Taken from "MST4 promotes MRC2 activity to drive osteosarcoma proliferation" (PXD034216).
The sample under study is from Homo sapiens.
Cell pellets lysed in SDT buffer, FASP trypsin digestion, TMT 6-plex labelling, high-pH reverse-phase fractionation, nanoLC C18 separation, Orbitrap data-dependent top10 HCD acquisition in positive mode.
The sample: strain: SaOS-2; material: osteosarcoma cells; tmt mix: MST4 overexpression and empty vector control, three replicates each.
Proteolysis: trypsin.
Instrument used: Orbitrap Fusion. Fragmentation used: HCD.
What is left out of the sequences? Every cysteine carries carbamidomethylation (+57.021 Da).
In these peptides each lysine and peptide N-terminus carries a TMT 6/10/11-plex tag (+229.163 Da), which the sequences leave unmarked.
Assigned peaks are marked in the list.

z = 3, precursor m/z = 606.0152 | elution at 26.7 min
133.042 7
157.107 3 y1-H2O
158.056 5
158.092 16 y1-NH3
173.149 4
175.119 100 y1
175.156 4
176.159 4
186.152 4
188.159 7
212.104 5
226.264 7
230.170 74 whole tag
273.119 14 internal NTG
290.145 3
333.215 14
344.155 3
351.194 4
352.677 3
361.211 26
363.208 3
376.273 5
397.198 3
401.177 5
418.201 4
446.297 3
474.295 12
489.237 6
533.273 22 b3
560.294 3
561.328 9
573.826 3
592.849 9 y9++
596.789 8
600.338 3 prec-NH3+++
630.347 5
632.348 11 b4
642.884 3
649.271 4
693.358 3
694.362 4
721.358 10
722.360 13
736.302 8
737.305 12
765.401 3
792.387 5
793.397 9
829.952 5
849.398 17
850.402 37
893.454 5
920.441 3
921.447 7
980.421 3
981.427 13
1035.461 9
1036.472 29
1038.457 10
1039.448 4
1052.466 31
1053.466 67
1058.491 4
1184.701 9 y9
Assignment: STDVPNTGVSKPR
Estimated probability: 50%
Other contenders: TQAQTRRASALIDR (prob. 5%)
Precursor neutral mass: 1815.024 Da